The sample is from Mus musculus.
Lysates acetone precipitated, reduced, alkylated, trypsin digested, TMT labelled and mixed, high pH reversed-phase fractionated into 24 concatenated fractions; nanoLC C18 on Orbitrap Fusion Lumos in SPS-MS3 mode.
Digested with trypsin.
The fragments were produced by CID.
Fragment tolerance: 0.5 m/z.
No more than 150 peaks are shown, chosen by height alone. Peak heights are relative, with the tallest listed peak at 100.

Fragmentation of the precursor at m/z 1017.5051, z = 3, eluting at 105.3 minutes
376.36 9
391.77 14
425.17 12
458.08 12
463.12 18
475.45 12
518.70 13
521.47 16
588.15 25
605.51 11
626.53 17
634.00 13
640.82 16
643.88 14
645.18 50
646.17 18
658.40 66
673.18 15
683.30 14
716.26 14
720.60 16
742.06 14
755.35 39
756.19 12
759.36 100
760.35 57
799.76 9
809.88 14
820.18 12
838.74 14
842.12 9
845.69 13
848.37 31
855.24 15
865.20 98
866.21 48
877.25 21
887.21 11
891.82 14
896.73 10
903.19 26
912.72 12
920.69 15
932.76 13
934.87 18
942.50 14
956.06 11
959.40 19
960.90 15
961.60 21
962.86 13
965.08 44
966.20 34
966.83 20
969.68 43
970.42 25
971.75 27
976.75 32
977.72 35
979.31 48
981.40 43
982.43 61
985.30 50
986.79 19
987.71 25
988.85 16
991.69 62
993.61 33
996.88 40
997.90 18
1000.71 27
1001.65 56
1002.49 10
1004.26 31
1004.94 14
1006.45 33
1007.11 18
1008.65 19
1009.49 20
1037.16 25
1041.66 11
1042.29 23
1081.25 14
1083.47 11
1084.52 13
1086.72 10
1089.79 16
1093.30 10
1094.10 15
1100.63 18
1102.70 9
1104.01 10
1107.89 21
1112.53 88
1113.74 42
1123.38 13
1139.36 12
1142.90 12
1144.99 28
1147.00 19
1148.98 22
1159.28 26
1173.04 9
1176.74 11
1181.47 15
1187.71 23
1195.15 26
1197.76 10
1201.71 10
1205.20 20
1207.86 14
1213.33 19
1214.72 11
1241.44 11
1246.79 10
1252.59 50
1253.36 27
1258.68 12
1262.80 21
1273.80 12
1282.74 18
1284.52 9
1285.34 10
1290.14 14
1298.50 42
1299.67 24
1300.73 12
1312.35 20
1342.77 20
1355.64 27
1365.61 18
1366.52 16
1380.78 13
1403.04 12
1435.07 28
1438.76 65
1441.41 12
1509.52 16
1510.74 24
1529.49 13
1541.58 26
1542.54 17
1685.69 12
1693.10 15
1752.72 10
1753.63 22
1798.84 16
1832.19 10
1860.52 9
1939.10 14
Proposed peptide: (tmt)-EVTVTPNAAWGGEGSLGC(cam)GIGYGYLHR (almost certain, 99%)
PTMs: a TMT 6/10/11-plex tag on the N-terminus and carbamidomethylation on C18
Formula: C132[13C]4H205N36[15N]O41S
Precursor mass error: +0.5 ppm
Intensity explained: 32%
Backbone bonds with an ion: 18 of 26
Species: Mus musculus
Measured neutral mass: 3049.493 Da
Order not shown by the fragments: E1-V2, P6-N7, G12-E13, G17-C18, I20-Y22, L25-H26
Explained peaks:
759.36 b5
865.20 y7 or y25³⁺
1112.53 b9
658.40 b4
1438.76 b26²⁺
760.35 b5 13C
645.18 y5
1252.59 y11
969.68 y18²⁺
1298.50 b10
755.35 y14²⁺
848.37 y16²⁺
1355.64 b11
1541.58 b13
1037.16 b19²⁺
970.42 b7
588.15 y4
1299.67 b10 13C
1008.65 b18²⁺
646.17 y5 13C
1365.61 y12
1542.54 b13 13C
1798.84 b16
1509.52 y14
1366.52 y12 13C
458.08 b2
1685.69 b15
425.17 y3
1752.72 y17
1246.79 y24²⁺
799.76 b14²⁺